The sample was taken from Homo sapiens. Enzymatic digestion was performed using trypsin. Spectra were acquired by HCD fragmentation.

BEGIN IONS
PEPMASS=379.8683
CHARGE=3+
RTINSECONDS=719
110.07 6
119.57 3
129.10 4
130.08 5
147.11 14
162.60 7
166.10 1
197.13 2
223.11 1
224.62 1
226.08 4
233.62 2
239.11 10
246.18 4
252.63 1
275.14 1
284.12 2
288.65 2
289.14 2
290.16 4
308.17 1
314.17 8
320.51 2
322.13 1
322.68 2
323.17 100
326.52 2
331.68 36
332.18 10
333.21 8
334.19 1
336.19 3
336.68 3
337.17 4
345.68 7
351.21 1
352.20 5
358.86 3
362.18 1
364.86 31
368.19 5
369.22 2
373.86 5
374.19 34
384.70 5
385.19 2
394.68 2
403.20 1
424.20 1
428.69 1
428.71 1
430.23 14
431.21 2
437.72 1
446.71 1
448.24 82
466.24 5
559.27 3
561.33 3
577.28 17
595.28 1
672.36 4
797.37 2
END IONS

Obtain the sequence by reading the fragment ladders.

The precursor sits at m/z 379.8683 with charge 3+, so the neutral mass is 1136.583 Da.

Here is the y series, read from the C-terminus and starting from water plus a proton (19.018):
y1 147.11: +128.09 = K
y2 246.18: +99.07 = V
y3 333.21: +87.03 = S
y4 448.24: +115.03 = D
y5 561.33: +113.09 = L/I
y6 672.36: +111.03 = Q(-17.03)
Subtract the last y ion from the whole peptide (MH+): 465.23 = an unresolved gap

Take a proton (1.007) as the start and read the b series from the N-terminus:
b2 239.11: +238.10 = possibly H + T
b3 352.20: +113.09 = L/I
b4 466.24: +114.04 = N
b5 577.28: +111.04 = Q(-17.03)

From these steps alone: [238.10 Da]LNQ[Ammonia-loss]LDSVK. I and L are not distinguished.

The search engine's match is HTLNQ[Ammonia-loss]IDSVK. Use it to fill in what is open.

Gap 238.10 -> HT (238.107)
Total: 1136.583 Da calculated, 1136.583 Da from the precursor.

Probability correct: 0.90
Fragment matches: 110.07: H immonium | 129.10: y1-H2O | 130.08: y1-NH3 | 147.11: y1 | 224.62: y4²⁺ | 226.08: internal NQ[Ammonia-loss] | 233.62: b4²⁺ | 239.11: b2 | 246.18: y2 | 289.14: b5²⁺ | 333.21: y3 | 334.19: b3-H2O | 336.68: y6²⁺ | 337.17: b6-NH3²⁺ | 345.68: b6²⁺ | 352.20: b3 | 373.86: parent-H2O³⁺ | 374.19: parent-NH3³⁺ | 384.70: y7-H2O²⁺ | 385.19: y7-NH3²⁺ | 394.68: b7-NH3²⁺ | 403.20: b7²⁺ | 430.23: y4-H2O | 431.21: y4-NH3 | 446.71: b8²⁺ | 448.24: y4 | 466.24: b4 | 559.27: b5-H2O | 561.33: y5 | 577.28: b5 | 672.36: y6